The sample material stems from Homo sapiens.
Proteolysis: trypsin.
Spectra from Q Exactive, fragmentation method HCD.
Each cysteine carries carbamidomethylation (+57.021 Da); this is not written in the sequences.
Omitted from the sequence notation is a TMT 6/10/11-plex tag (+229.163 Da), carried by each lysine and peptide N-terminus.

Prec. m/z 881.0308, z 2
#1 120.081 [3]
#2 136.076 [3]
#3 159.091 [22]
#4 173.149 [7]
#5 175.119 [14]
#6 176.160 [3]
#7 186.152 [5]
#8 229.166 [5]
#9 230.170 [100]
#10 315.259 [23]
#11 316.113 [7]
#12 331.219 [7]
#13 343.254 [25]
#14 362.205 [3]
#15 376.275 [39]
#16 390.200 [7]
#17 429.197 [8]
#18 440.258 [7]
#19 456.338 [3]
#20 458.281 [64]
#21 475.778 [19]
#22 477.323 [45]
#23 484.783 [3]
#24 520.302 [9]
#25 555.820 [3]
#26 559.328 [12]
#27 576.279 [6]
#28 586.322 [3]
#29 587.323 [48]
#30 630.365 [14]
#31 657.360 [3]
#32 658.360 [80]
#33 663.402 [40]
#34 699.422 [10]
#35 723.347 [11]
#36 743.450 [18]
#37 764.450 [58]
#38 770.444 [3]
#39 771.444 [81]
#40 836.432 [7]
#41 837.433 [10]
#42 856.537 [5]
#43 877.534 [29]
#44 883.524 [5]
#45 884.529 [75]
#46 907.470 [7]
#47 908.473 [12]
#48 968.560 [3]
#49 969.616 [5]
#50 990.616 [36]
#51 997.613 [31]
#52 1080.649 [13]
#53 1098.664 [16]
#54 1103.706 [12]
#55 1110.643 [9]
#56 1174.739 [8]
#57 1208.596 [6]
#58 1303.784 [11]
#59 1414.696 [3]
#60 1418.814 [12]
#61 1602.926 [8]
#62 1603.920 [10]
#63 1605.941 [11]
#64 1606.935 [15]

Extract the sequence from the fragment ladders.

Charge 2+ and m/z 881.0308 put the neutral mass of the precursor at 1760.047 Da.

Reading from the C-terminal end, the y series starts at water plus a proton (19.018):
y1 376.275: +357.257 = K(+229.16)
y2 477.323: +101.048 = T
y3 663.402: +186.079 = W
y4 764.450: +101.048 = T
y5 877.534: +113.084 = L/I
y6 990.616: +113.082 = L/I
y7 1103.706: +113.090 = L/I
y8 1174.739: +71.033 = A
y9 1303.784: +129.045 = E
y10 1418.814: +115.030 = D
Going from the last y ion to the whole peptide (MH+): 342.24 = L/I with the terminal +229.16

b fragments, read from the N-terminus, starting with one proton (1.007):
b1 343.254: +342.247 = L/I with the terminal +229.16
b2 458.281: +115.027 = D
b3 587.323: +129.042 = E
b4 658.360: +71.037 = A
b5 771.444: +113.084 = L/I
b6 884.529: +113.085 = L/I
b7 997.613: +113.084 = L/I
b8 1098.664: +101.051 = T
Beyond the last b ion, up to the whole peptide (MH+, less water): 644.38 = an unassigned stretch

Answer: the peptide is IDEAILITWTK, with calculated mass 1760.049 Da. The ladders do not distinguish L from I.

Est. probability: 99%
Peak assignments: 159.091 (Imm-W), 230.170 (intact tag), 315.259 (a1), 316.113 (internal DEA), 343.254 (b1), 376.275 (y1), 429.197 (internal DEAI), 458.281 (b2), 477.323 (y2), 559.328 (a3), 587.323 (b3), 630.365 (a4), 658.360 (b4), 663.402 (y3), 743.450 (a5), 764.450 (y4), 771.444 (b5), 856.537 (a6), 877.534 (y5), 884.529 (b6), 969.616 (a7), 990.616 (y6), 997.613 (b7), 1080.649 (b8-H2O), 1098.664 (b8), 1103.706 (y7), 1174.739 (y8), 1303.784 (y9), 1418.814 (y10)